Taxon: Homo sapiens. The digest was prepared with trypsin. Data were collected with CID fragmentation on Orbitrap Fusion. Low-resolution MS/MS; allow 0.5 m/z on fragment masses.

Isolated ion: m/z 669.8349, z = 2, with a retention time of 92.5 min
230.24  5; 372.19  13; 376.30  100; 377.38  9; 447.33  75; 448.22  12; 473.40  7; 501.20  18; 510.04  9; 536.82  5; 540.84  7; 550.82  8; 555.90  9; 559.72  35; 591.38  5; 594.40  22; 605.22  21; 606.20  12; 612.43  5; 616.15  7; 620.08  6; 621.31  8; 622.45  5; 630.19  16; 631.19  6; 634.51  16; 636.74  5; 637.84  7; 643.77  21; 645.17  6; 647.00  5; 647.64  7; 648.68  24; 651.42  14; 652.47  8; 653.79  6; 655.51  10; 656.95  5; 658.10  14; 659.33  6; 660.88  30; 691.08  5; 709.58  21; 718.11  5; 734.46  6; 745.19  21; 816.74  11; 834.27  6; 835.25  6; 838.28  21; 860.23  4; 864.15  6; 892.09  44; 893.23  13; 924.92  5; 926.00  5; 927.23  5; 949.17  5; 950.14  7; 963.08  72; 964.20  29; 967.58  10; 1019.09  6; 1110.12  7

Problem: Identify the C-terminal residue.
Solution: That is lysine (K).

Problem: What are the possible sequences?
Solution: (ac)-SELEEDFAK(tmt)
Estimated probability: 0.99

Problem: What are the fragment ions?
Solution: 372.19 b3; 376.30 y1; 377.38 y1 isotope; 447.33 y2; 448.22 y2 isotope; 501.20 b4; 540.84 y7++; 594.40 y3; 605.22 y8++; 630.19 b5; 631.19 b5 isotope; 660.88 precursor-H2O++; 709.58 y4; 745.19 b6; 838.28 y5; 892.09 b7; 893.23 b7 isotope; 963.08 b8; 964.20 b8 isotope; 967.58 y6